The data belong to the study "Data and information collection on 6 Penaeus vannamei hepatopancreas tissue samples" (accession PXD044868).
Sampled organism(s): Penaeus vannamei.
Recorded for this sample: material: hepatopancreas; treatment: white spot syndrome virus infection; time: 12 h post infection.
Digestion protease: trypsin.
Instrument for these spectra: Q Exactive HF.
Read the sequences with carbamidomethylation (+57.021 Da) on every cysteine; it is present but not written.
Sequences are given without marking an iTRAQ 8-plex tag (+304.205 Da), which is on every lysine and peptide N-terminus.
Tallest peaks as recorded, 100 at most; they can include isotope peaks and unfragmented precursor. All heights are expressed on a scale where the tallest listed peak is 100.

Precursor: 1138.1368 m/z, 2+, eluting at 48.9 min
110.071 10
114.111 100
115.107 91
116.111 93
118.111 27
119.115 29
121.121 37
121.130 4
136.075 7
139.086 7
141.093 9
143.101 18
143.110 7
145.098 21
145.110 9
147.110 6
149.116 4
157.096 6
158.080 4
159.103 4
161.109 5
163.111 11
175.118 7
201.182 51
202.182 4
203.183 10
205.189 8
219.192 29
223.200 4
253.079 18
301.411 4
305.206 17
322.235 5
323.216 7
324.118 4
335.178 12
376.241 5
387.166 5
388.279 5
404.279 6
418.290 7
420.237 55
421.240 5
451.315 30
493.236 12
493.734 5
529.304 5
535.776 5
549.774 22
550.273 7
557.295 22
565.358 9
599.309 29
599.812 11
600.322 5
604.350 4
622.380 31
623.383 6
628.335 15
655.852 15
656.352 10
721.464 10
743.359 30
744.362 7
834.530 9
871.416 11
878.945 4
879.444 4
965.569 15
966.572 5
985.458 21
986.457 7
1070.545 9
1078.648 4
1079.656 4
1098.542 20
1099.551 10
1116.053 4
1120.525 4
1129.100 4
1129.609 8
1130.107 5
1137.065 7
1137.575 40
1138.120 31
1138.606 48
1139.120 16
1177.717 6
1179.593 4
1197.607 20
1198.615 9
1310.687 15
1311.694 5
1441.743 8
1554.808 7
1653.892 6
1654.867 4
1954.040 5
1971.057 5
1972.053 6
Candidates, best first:
1. DHADQNIVIMLVGNK 0.99
Modifications: only the fixed ones
Formula: C85[13C]14H167N27[15N]2O29S
Monoisotopic mass: 2274.2616 Da
Precursor mass error: -1.1 ppm
Explained intensity: 62%
Backbone bonds with an ion: 14 of 14
Precursor neutral mass: 2274.259 Da
Stretches of unproven order: none
Annotated peaks:
y1+	451.315
y2+	565.358
y3+	622.380
y5+	834.530
y6+	965.569
y7+	1078.648
y8+	1177.717
b1+	420.237
b2+	557.295
b3+	628.335
b4+	743.359
b5+	871.416
b6+	985.458
b7+	1098.542
b7++	549.774
b8+	1197.607
b8++	599.309
b9+	1310.687
b9++	655.852
b10+	1441.743
b11+	1554.808
b12+	1653.892
b8-H2O+	1179.593
a2+	529.304
a7+	1070.545
parent-NH3++	1129.609
internal VG	157.096
imm. H	110.071
reporter ion	114.111
reporter ion	115.107
reporter ion	116.111
reporter ion	118.111
reporter ion	119.115
reporter ion	121.121
b1+ 13C	421.240
b7++ 13C	550.273
b8++ 13C	599.812
y3+ 13C	623.383
b9++ 13C	656.352
b4+ 13C	744.362
y6+ 13C	966.572
b6+ 13C	986.457
y7+ 13C	1079.656
b7+ 13C	1099.551
parent-NH3++ 13C	1130.107
b8+ 13C	1198.615
b9+ 13C	1311.694